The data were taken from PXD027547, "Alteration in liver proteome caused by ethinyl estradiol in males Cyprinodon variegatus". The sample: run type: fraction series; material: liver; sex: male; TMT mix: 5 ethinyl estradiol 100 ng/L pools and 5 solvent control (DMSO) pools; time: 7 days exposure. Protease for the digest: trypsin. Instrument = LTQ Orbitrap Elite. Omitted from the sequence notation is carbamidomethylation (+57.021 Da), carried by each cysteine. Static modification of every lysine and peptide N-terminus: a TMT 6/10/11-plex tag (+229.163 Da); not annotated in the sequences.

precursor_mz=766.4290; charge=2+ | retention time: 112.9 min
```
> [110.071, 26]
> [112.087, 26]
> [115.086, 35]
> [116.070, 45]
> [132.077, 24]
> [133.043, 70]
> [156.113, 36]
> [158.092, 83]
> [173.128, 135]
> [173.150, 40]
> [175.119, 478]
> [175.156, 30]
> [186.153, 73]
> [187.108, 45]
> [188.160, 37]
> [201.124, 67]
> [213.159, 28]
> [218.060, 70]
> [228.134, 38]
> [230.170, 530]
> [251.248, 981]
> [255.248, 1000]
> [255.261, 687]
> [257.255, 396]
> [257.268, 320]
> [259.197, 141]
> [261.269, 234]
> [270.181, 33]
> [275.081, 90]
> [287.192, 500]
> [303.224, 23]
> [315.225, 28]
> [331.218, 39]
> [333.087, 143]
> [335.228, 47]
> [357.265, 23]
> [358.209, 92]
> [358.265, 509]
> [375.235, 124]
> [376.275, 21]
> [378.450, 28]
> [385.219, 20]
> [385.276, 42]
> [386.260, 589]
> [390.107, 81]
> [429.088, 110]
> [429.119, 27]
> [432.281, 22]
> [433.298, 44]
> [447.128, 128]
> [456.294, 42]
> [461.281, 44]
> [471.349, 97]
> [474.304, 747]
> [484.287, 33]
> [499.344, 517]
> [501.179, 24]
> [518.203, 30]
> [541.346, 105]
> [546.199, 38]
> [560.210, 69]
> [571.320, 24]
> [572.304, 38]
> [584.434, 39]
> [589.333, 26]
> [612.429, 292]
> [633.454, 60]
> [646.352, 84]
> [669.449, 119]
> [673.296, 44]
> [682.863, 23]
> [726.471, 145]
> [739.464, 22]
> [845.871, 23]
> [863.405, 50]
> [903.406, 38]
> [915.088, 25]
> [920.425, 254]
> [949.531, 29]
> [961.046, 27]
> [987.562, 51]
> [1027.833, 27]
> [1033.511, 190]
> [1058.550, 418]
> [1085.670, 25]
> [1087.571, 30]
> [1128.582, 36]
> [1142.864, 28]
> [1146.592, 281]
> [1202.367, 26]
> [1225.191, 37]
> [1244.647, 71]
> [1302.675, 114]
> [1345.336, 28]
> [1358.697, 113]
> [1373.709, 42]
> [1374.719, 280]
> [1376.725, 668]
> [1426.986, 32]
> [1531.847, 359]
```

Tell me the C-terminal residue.
Arginine, i.e. R.

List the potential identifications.
#1 GVLLGGCGDVSIR - high

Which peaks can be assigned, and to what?
y4+ at 474.304, b2+ at 386.260, whole tag at 230.170, b3+ at 499.344, a2+ at 358.265, b1+ at 287.192, y1+ at 175.119, b9+ at 1058.550, parent+ at 1531.847, b4+ at 612.429, y11+ at 1146.592, y9+ at 920.425, y10+ at 1033.511, b6+ at 726.471, int(CGD) at 333.087, a1+ at 259.197, int(SI-CO) at 173.128, y3+ at 375.235, b5+ at 669.449, a3+ at 471.349, y3-NH3+ at 358.209, int(GGC) at 275.081, y6+ at 646.352, y1-NH3+ at 158.092, int(GCGD) at 390.107, b11+ at 1244.647, int(GC) at 218.060, immonium C(cam) at 133.043, int(SI) at 201.124, y8+ at 863.405, int(VS) at 187.108, y4-H2O+ at 456.294, a4+ at 584.434, y5-NH3+ at 572.304, int(LGG) at 228.134, y9-NH3+ at 903.406, y11-H2O+ at 1128.582, int(VL) at 213.159, y5+ at 589.333, immonium R-NH3 at 112.087, y5-H2O+ at 571.320

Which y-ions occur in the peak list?
y1, y3, y4, y5, y6, y8, y9, y10 and y11.

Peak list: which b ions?
b1, b2, b3, b4, b5, b6, b9 and b11.

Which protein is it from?
4-aminobutyrate aminotransferase (A0A3Q2EGD5), residues 278 to 290.

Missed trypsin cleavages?
It has none.